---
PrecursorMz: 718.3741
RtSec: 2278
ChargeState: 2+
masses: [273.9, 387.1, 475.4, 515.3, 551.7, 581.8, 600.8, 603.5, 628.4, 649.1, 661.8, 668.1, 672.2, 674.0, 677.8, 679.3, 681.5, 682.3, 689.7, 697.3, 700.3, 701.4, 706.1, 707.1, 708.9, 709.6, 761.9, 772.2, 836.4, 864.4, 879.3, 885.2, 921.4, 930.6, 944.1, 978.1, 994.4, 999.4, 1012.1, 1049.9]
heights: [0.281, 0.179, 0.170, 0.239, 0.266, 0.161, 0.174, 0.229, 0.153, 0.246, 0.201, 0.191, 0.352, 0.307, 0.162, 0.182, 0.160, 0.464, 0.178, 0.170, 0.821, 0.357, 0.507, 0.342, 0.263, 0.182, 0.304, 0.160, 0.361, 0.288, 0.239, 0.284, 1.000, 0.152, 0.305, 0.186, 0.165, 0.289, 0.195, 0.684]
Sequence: LC[Carbamidomethyl]IQGGFDSLVAR (prob. 99%)
Modifications: carbamidomethylation on C2
Chemical formula: C62H102N18O19S
Precursor mass error: +3.3 ppm
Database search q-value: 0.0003
Protein: Uncharacterized protein (Amuc_0362, B2UMZ5)
Taxon: Akkermansia muciniphila
Neutral mass: 1434.734 Da
Labelled peaks: 921.4 y9, 864.4 y8, 273.9 b2, 515.3 b4, 661.8 y12 2+, 387.1 b3, 581.8 y11 2+

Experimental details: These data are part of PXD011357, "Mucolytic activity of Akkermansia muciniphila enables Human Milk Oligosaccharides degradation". Organism(s): Akkermansia muciniphila ATCC BAA-835. The study asks whether Akkermansia muciniphila can grow on human milk and degrade human milk oligosaccharides using its mucin-degrading enzymes. Label-free proteomics compared cells grown in basal medium with purified mucin (15 h) against cells grown with 10% human milk (48 h), with 4 biological replicates each and each gel lane cut into three slices. Experimental condition: strain: Muc T (ATCC BAA-835); material: cells; genotype: wild type; medium: basal medium with 0.5% purified mucin; time: 15 h. The digestion used trypsin. Acquired on LTQ Orbitrap with CID. Fragment masses are of low resolution, good to about 0.5 m/z.